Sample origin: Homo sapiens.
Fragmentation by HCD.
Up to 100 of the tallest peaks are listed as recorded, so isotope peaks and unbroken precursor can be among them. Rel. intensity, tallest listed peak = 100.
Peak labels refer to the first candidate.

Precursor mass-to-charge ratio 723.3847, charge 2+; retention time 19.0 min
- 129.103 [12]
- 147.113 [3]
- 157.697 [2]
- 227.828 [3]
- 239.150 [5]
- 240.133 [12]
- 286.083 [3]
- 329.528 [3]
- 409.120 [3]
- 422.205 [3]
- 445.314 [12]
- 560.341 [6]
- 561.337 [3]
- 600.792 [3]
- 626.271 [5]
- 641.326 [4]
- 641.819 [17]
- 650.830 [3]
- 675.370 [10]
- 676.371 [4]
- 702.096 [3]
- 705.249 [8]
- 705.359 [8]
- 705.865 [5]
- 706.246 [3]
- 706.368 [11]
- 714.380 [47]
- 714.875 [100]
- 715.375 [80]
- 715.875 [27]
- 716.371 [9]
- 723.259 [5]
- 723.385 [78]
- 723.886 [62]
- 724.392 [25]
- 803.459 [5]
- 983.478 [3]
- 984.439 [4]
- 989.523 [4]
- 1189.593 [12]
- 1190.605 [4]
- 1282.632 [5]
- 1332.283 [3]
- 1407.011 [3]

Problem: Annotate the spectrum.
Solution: y1-H2O 129.103, y1 147.113, b2-H2O 239.150, b2-NH3 240.133, y4 445.314, y5 560.341, b11++ 600.792, b6-NH3 626.271, b12-H2O++ 641.326, b12-NH3++ 641.819, y12-NH3++ 650.830, y6 675.370, y6 iso1 676.371, precursor-H2O++ 714.380, precursor-NH3++ 714.875, precursor-NH3++ iso1 715.375, precursor-NH3++ iso2 715.875, precursor-NH3++ iso3 716.371, precursor++ 723.385, precursor++ iso1 723.886, precursor++ iso2 724.392, y7 803.459, b9-NH3 984.439, y9 989.523, y11 1189.593, y11 iso1 1190.605, b12-NH3 1282.632

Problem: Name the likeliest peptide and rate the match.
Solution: QKAEADKN(deam)DKAVK
How sure: firm
Not ruled out: none found

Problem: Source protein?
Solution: Heat shock protein HSP 90-beta (HSP90AB1, P08238), residues 640 to 652; number of other genes with the same peptide: 1.